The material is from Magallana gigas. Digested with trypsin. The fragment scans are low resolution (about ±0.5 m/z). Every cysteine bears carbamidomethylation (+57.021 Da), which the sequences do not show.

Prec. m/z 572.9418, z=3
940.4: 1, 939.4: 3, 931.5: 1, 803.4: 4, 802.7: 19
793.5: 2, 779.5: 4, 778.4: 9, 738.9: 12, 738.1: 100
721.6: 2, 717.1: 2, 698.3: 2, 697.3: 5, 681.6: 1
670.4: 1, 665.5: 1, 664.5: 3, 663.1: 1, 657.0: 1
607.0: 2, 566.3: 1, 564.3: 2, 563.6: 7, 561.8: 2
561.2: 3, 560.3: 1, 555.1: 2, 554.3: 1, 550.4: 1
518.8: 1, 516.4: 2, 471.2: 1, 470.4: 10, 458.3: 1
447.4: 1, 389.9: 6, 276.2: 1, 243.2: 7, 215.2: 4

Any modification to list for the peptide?
None.

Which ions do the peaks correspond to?
778.4 (y6) | 389.9 (y6++) | 664.5 (y10++) | 738.1 (y11++) | 802.7 (y12++) | 243.2 (b2) | 939.4 (b7) | 470.4 (b7++) | 721.6 (b11++) | 793.5 (y12-H2O++) | 215.2 (a2) | 779.5 (y6 isotope) | 940.4 (b7 isotope)

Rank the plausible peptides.
IEFDRYDPLYEEK - firm